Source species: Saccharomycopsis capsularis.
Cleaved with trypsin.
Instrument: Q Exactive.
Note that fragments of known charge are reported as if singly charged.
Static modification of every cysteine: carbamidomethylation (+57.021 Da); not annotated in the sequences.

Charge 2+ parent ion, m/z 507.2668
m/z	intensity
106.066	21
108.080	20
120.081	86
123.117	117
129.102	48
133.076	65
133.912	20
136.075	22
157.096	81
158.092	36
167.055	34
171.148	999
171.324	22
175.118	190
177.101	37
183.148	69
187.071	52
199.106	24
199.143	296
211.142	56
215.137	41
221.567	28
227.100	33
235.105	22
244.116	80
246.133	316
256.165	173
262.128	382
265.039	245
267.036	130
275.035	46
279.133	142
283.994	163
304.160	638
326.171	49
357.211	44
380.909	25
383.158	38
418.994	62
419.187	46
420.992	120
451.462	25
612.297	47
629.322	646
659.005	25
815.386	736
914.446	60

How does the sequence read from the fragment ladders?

Precursor at m/z 507.2668 and 2+, hence neutral mass 1012.519 Da.

y ions in order from the C-terminus, measured from water plus a proton (19.018):
y1 175.118: +156.100 = R
y2 304.160: +129.042 = E
y3 419.187: +115.027 = D
y5 629.322: +210.135 = perhaps L/I + P (order unknown)
y? 815.386: +186.064 = perhaps W, or A + D, or E + G (order unknown)
y? 914.446: +99.060 = V
Going from the last y ion to the whole peptide (MH+): 99.08 = V

Take a proton (1.007) as the start and read the b series from the N-terminus:
b2 199.143: +198.136 = a gap consistent with V + V
b3 256.165: +57.022 = G

Joining the ladders at b 256.165 and y 629.322: 129.05 = E

Putting the steps together: VVGE[gap 210.135]DER. This is not a full sequence.

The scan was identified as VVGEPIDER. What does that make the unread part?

Gap 210.135 -> PI (210.137)
Calculated mass 1012.519 Da; observed 1012.519 Da.

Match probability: 99%
Fragment annotation:
ion	m/z
int(VG-28)	129.102
int(VG)	157.096
y1-17	158.092
a2	171.148
y1	175.118
int(PI-28)	183.148
int(GE)	187.071
int(EP-28)	199.106
b2	199.143
int(PI)	211.142
int(EP)	227.100
b3	256.165
y2	304.160
int(PID)	326.171
y3	419.187
y5-17	612.297
y5	629.322
y7	815.386
y8	914.446